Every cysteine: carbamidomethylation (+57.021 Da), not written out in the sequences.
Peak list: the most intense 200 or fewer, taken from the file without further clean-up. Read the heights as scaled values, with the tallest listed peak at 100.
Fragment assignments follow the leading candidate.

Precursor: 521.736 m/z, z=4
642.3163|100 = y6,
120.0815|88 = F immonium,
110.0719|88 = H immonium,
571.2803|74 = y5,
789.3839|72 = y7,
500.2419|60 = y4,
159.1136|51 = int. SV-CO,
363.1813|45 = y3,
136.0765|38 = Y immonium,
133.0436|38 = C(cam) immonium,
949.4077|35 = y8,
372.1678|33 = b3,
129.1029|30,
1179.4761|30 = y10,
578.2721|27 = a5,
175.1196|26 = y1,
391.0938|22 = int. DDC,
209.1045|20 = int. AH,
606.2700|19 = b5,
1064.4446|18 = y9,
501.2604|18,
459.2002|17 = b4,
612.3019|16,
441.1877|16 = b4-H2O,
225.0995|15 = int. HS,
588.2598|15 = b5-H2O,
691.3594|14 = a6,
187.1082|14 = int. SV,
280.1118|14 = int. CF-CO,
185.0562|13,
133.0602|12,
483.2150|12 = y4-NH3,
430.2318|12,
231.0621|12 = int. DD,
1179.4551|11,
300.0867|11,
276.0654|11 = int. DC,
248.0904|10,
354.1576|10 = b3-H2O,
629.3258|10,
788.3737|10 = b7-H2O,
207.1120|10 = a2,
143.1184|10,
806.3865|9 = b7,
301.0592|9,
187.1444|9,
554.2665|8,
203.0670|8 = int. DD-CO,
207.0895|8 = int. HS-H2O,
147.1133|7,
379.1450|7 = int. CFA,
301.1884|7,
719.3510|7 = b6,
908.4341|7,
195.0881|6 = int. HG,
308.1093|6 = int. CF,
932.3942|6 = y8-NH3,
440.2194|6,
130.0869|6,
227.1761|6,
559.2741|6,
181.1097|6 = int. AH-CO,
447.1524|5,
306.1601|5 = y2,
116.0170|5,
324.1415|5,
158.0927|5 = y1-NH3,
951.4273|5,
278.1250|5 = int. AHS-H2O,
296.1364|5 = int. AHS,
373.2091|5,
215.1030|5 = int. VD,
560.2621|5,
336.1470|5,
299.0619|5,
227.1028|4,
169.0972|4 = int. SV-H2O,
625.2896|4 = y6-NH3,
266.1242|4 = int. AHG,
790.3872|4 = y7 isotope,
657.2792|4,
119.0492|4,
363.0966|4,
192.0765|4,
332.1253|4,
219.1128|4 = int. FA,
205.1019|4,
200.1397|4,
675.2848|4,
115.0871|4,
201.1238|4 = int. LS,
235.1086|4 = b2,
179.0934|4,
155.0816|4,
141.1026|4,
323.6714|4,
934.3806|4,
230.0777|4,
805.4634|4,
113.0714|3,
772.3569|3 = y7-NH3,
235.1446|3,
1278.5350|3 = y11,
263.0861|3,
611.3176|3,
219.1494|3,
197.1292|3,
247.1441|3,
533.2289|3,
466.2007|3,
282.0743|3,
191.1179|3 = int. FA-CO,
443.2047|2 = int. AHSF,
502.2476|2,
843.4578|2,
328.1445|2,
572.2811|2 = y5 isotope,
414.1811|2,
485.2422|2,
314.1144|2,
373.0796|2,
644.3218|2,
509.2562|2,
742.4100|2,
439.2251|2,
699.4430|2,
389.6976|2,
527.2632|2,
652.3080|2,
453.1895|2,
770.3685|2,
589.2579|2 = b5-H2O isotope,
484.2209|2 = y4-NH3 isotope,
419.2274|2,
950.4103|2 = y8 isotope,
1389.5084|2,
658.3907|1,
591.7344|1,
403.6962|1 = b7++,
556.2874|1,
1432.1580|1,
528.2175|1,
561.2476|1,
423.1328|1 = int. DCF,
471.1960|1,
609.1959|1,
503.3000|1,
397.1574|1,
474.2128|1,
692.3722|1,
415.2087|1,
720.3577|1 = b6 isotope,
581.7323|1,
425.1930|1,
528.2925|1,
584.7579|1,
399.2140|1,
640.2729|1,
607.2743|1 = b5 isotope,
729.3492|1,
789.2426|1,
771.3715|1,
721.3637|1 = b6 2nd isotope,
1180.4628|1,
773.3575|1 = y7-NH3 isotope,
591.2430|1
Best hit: YAHSFLSVDDCFAAHGMR (confidence 99%)
Share of listed intensity explained: 74%
Protein match: Diaminopropionate ammonia-lyase (ygeX, A0A0B7GRS5)
Precursor neutral mass: 2082.915 Da
Residues the ladder does not order: Y1-A2
Likely co-fragmented peptide: AKYVLFTIQAGPEK/3 at m/z 522.30, with y1 147.1133, b2 200.1397, y3 373.2091, y4 430.2318, y6 629.3258, y7 742.4100, y8 843.4578

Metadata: The sample: material: cell pellet. Proteolytic enzyme: trypsin. The measurements were made on Q Exactive.